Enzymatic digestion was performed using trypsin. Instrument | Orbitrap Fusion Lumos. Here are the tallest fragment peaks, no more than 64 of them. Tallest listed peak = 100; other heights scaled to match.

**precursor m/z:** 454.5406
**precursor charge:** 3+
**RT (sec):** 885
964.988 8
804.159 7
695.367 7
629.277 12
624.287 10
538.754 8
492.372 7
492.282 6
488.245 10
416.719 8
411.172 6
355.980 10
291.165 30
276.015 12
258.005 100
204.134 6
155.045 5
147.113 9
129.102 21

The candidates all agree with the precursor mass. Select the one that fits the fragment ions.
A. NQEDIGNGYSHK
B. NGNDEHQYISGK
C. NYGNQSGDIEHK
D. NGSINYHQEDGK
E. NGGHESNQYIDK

Candidate B. Totals of matched b and y ions: 2 for A, 7 for B, 2 for C, 3 for D and 2 for E.

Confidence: 99%
Fragment annotation:
m/z 129.102: y1-H2O
m/z 147.113: y1
m/z 155.045: b2-NH3
m/z 204.134: y2
m/z 291.165: y3
m/z 416.719: y7++
m/z 538.754: y9++
m/z 624.287: y11++
m/z 695.367: y6